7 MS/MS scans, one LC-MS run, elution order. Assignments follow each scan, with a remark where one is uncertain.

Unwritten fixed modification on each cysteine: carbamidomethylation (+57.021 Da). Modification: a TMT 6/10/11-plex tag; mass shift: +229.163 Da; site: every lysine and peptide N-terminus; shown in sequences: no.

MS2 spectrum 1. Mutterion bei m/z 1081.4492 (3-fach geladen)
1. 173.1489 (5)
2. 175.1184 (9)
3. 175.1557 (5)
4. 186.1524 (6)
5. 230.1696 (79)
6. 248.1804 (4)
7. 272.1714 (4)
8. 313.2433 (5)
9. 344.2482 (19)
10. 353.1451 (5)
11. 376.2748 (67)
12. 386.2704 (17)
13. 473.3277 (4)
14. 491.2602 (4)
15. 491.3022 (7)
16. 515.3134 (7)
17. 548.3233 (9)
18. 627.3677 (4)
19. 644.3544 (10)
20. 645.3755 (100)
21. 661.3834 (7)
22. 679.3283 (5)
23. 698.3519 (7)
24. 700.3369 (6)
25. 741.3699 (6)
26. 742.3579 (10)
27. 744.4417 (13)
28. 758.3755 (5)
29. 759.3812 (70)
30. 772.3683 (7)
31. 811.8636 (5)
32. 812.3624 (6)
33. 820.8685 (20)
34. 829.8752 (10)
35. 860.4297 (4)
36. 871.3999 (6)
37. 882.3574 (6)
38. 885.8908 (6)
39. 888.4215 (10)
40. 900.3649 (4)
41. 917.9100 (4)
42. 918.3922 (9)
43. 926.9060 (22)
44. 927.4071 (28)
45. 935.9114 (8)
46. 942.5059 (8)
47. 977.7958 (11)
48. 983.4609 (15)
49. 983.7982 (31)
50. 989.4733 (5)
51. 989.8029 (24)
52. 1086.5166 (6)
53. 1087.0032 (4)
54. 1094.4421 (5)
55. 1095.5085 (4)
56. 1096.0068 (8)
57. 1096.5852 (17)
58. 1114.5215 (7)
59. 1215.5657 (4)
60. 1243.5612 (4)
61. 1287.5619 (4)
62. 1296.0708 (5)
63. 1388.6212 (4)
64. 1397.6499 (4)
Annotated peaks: 230.1696 = tag ion, 376.2748 = y1, 386.2704 = b1, 491.3022 = y2, 515.3134 = b2, 548.3233 = y3, 627.3677 = y4-H2O, 644.3544 = b3, 645.3755 = y4, 700.3369 = b9²⁺, 741.3699 = b4-H2O, 742.3579 = b4-NH3, 744.4417 = y5, 759.3812 = b4, 820.8685 = b12-H3PO4²⁺, 860.4297 = a5, 871.3999 = b5-NH3, 888.4215 = b5, 942.5059 = y7-H3PO4, 1086.5166 = a7, 1096.5852 = y9-H3PO4, 1114.5215 = b7, 1215.5657 = a8, 1243.5612 = b8
Sequences that fit:
1. REEDEPEERS(+79.97)GDET(+79.97)PGS(+79.97)EVPGDK (prob. 65%)

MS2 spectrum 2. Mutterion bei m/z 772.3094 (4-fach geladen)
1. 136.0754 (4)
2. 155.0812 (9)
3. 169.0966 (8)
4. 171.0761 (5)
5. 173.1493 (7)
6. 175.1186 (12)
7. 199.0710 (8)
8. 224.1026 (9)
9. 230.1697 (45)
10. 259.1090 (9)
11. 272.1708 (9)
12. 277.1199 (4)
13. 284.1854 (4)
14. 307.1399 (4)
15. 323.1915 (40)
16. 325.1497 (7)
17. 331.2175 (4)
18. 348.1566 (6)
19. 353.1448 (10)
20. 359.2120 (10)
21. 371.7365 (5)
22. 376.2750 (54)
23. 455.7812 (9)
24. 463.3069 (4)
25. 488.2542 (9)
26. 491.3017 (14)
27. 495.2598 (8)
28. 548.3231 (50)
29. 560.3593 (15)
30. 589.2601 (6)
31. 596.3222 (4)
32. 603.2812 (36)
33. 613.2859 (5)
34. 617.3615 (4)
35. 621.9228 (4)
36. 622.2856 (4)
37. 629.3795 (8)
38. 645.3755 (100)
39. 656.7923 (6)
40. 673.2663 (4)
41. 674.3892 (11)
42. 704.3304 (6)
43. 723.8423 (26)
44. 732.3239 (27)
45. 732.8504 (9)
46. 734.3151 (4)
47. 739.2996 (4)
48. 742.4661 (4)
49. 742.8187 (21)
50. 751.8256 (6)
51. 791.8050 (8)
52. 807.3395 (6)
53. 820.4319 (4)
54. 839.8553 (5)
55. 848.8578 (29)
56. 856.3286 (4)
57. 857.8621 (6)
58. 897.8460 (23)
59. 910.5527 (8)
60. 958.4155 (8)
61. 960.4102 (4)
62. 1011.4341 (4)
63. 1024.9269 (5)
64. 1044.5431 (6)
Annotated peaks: 155.0812 = PG internal, 230.1697 = tag ion, 323.1915 = y4²⁺, 331.2175 = a1, 359.2120 = b1, 376.2750 = y1, 488.2542 = b2, 491.3017 = y2, 548.3231 = y3, 603.2812 = b3, 622.2856 = b8²⁺, 645.3755 = y4, 656.7923 = b9-H3PO4²⁺, 704.3304 = a4, 732.3239 = b4, 742.8187 = b11-H3PO4²⁺, 791.8050 = b11²⁺, 807.3395 = b12-H3PO4²⁺, 856.3286 = b12²⁺, 897.8460 = b13-H3PO4²⁺, 958.4155 = b6
Sequences that fit:
1. EEDEPEERS(+79.97)GDET(+79.97)PGS(+79.97)EVPGDK (prob. 98%)
Calculated mass: 3085.2133 Da
Stretches of unproven order: P5-E6, E7-R8, S9-D11, T13-V18

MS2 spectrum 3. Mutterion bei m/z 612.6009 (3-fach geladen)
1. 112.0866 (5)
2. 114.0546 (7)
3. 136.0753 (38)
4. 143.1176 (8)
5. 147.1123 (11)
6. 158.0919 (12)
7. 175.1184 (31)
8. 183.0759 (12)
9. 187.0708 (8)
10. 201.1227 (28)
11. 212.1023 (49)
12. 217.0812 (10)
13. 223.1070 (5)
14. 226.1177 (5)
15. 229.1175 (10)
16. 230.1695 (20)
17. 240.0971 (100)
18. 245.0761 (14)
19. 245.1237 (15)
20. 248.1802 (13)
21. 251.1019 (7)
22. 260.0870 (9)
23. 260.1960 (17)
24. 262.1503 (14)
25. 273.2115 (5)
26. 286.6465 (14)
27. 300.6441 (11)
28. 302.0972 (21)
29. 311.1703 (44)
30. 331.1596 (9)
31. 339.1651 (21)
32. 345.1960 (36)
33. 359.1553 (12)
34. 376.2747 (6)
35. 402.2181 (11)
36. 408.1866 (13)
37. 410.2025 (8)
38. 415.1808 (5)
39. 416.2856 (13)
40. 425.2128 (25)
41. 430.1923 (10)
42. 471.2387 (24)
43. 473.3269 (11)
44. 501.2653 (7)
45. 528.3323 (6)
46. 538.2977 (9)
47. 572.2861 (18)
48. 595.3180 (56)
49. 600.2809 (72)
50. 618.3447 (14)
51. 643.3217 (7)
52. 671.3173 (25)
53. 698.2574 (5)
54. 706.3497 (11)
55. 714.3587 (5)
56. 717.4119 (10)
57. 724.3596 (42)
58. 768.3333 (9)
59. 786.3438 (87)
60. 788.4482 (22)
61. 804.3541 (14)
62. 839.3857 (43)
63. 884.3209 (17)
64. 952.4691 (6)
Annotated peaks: 112.0866 = immonium R-NH3, 136.0753 = immonium Y, 158.0919 = y1-NH3, 175.1184 = y1, 187.0708 = AD internal, 201.1227 = DI-CO internal, 217.0812 = DE-CO internal, 223.1070 = YS-CO internal, 229.1175 = DI internal, 230.1695 = tag ion, 245.0761 = DE internal, 245.1237 = y2-NH3, 251.1019 = YS internal, 262.1503 = y2, 302.0972 = DEG internal, 345.1960 = b1, 402.2181 = b2, 408.1866 = y3-NH3, 415.1808 = ADID internal, 425.2128 = y3, 471.2387 = b3-H3PO4, 538.2977 = y4, 595.3180 = y5, 600.2809 = b4-H3PO4, 671.3173 = b5-H3PO4, 698.2574 = b4, 706.3497 = y6-H2O, 724.3596 = y6, 786.3438 = b6-H3PO4, 839.3857 = y7, 884.3209 = b6, 952.4691 = y8
Sequences that fit:
1. N(+0.98)GS(+79.97)EADIDEGLYSR (prob. 90%)
Calculated mass: 1834.7825 Da
Stretches of unproven order: S3-E4, A5-D6

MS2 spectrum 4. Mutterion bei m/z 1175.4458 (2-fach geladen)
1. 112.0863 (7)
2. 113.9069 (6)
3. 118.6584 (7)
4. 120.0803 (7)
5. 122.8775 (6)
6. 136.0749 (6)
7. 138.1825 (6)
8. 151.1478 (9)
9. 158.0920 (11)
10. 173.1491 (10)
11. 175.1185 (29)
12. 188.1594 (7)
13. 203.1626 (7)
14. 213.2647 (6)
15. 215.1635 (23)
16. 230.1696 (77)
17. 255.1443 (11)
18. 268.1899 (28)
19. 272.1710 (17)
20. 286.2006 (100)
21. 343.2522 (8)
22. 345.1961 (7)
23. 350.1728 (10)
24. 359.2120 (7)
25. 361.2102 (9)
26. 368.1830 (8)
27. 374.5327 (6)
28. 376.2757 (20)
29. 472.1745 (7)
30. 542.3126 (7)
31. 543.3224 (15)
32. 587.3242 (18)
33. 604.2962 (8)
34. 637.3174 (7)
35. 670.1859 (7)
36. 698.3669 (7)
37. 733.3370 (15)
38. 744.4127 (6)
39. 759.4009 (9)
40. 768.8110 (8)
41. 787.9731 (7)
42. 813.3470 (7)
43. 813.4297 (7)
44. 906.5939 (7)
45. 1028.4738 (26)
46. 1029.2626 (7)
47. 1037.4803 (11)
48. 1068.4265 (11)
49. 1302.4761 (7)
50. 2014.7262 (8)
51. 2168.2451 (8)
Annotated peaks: 112.0863 = immonium R-NH3, 158.0920 = y1-NH3, 175.1185 = y1, 230.1696 = tag ion, 255.1443 = y2-NH3, 272.1710 = y2, 361.2102 = b1, 543.3224 = y5, 604.2962 = b3, 733.3370 = b4, 759.4009 = y7
Sequences that fit:
1. MNEEIS(+79.97)S(+79.97)DS(+79.97)ESESLAPR (prob. 70%)

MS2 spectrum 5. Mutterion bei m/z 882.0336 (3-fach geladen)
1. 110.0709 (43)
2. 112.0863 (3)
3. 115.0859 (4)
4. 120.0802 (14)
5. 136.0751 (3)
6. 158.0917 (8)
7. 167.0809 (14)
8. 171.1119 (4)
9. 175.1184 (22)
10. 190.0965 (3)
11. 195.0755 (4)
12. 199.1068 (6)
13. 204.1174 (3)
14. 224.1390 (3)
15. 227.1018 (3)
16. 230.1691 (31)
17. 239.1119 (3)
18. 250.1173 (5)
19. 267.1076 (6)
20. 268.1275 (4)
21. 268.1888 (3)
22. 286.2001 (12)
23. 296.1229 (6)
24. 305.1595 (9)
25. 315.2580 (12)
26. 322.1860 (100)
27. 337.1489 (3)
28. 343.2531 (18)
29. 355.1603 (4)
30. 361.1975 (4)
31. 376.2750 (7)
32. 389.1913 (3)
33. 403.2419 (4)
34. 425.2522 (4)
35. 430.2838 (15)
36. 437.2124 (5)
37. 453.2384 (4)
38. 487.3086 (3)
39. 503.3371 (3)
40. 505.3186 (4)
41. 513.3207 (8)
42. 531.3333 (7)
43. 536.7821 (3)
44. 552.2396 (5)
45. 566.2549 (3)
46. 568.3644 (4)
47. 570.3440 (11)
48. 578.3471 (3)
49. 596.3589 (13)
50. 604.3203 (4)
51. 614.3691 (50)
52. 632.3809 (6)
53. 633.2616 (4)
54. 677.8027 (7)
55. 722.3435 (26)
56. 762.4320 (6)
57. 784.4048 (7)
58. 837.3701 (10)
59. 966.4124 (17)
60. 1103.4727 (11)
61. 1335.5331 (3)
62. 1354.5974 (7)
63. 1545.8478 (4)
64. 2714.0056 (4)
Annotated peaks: 110.0709 = immonium H, 112.0863 = immonium R-NH3, 120.0802 = immonium F, 158.0917 = y1-NH3, 171.1119 = TP-CO internal, 175.1184 = y1, 199.1068 = TP internal, 230.1691 = tag ion, 239.1119 = HE-CO internal, 267.1076 = HE internal, 305.1595 = y2-NH3, 315.2580 = a1, 322.1860 = y2, 343.2531 = b1, 430.2838 = b2, 437.2124 = y3, 503.3371 = a3, 513.3207 = b3-H2O, 531.3333 = b3, 552.2396 = y9²⁺, 566.2549 = y4, 614.3691 = b4-H2O, 632.3809 = b4, 722.3435 = y6, 837.3701 = y7, 966.4124 = y8, 1103.4727 = y9
Sequences that fit:
1. LSTTPS(+79.97)PTS(+79.97)S(+79.97)LHEDGVEDFR (prob. 40%)
2. LSTTPS(+79.97)PT(+79.97)S(+79.97)SLHEDGVEDFR (prob. 20%)
3. LSTTPS(+79.97)PT(+79.97)SS(+79.97)LHEDGVEDFR (prob. 15%)
4. LSTT(+79.97)PS(+79.97)PTSS(+79.97)LHEDGVEDFR (prob. 5%)
The peaks do not settle the modification site.

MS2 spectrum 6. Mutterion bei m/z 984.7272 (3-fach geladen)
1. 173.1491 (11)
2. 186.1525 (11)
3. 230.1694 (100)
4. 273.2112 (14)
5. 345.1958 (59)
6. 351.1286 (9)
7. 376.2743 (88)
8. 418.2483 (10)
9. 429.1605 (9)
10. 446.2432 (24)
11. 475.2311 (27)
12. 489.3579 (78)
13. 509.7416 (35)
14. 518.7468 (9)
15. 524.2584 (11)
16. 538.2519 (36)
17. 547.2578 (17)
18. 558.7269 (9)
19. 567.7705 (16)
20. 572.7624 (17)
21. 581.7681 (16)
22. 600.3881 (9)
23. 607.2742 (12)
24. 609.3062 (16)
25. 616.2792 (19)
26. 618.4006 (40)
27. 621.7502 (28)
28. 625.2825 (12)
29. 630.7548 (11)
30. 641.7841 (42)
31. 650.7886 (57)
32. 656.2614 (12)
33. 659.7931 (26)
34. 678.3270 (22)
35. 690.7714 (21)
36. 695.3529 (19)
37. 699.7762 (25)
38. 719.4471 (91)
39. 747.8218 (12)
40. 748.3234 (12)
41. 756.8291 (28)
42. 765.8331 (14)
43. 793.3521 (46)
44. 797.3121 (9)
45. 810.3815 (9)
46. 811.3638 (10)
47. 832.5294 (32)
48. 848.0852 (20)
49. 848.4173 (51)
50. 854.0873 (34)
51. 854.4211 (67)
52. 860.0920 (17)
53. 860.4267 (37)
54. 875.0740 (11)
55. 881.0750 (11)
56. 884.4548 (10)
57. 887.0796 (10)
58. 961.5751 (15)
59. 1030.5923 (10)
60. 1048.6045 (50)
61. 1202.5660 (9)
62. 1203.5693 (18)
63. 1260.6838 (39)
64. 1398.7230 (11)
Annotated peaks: 230.1694 = tag ion, 345.1958 = b1, 376.2743 = y1, 418.2483 = a2, 429.1605 = PDSE internal, 446.2432 = b2, 475.2311 = b6-H3PO4²⁺, 489.3579 = y2, 518.7468 = b7-H3PO4²⁺, 547.2578 = b8-H3PO4²⁺, 558.7269 = b7-H2O²⁺, 600.3881 = y3-H2O, 609.3062 = b3, 618.4006 = y3, 630.7548 = b9-H3PO4²⁺, 678.3270 = b4-H3PO4, 719.4471 = y4, 793.3521 = b5-H3PO4, 832.5294 = y5, 961.5751 = y6, 1030.5923 = y7-H2O, 1048.6045 = y7, 1260.6838 = y9
Sequences that fit:
1. DTYS(+79.97)DRSGS(+79.97)S(+79.97)S(+79.97)PDSEITELK (prob. 60%)
2. DTYSDRS(+79.97)GS(+79.97)S(+79.97)S(+79.97)PDSEITELK (prob. 30%)
3. DTYS(+79.97)DRS(+79.97)GSS(+79.97)S(+79.97)PDSEITELK (prob. 5%)
The peaks do not settle the modification site.

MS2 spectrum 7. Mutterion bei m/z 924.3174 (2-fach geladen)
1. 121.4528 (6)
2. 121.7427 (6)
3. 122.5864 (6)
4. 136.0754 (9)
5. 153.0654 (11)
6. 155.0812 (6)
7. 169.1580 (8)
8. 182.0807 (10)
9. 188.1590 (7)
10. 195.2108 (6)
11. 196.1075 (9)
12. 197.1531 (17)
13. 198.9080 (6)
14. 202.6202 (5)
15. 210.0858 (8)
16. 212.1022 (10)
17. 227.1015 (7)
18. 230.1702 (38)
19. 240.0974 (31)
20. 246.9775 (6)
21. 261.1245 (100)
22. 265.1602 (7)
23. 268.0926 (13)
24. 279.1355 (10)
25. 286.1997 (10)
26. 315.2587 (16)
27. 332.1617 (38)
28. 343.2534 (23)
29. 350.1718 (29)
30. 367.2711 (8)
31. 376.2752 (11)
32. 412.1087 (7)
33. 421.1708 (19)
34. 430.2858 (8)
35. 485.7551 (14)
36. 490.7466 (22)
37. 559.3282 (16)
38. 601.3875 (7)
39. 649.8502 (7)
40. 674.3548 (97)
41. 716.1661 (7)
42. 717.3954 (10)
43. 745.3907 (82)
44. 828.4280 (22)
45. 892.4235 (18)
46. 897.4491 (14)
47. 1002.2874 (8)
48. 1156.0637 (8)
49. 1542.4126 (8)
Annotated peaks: 136.0754 = immonium Y, 182.0807 = y1, 230.1702 = tag ion, 315.2587 = a1, 343.2534 = b1, 430.2858 = b2, 559.3282 = b3, 674.3548 = b4, 717.3954 = a5, 745.3907 = b5, 828.4280 = b6-CH4SO, 892.4235 = b6
Sequences that fit:
1. ISEDAM(+15.99)S(+79.97)TAS(+79.97)ST(+79.97)Y (prob. 10%)
2. ISEDAM(+15.99)S(+79.97)TAS(+79.97)S(+79.97)TY (prob. 10%)
3. ISEDAM(+15.99)S(+79.97)TASS(+79.97)T(+79.97)Y (prob. 5%)
4. ISEDAM(+15.99)ST(+79.97)AS(+79.97)ST(+79.97)Y (prob. 5%)
The peaks do not settle the modification site.

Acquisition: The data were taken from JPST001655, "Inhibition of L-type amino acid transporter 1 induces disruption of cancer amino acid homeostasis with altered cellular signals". Biological source: Homo sapiens. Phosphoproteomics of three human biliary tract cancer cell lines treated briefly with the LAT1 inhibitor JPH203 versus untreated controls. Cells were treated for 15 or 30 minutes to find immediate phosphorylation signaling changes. Experimental condition: material: biliary tract cancer cells; strain: KKU-100; time: 15 min; extract: Fe(III)-IMAC phosphopeptide enrichment. The protein sample was treated with trypsin for digestion. Source instrument: Q Exactive.